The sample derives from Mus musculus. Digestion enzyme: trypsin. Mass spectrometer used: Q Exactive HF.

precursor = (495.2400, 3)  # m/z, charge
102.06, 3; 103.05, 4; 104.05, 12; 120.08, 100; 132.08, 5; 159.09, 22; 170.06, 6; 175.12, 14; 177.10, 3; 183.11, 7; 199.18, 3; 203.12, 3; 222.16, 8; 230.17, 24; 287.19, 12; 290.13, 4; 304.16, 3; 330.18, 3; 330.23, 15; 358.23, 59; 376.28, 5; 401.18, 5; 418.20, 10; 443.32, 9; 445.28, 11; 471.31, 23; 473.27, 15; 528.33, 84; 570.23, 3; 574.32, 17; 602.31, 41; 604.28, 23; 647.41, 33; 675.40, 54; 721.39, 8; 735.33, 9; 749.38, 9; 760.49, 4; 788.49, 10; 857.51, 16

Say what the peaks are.
102.06 E immonium; 104.05 M immonium; 120.08 F immonium; 159.09 W immonium; 175.12 y1; 230.17 tag ion; 287.19 b1; 304.16 y2; 401.18 y3-NH3; 418.20 y3; 445.28 a2; 473.27 b2; 574.32 a3; 602.31 b3; 604.28 y4; 721.39 a4; 735.33 y5; 749.38 b4

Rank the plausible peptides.
1. (tmt)-GWEFMWNER: 0.99

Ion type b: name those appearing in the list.
b1, b2, b3 and b4.

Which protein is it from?
Creatine kinase S-type, mitochondrial (Ckmt2, Q6P8J7), residues 302 to 310; the same sequence is also encoded elsewhere (other genes: 1).

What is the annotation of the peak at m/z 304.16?
m/z 304.16 is assigned as y2, that is, the last 2 residues (ER), charge 1+.

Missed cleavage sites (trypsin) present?
Missed sites: 0.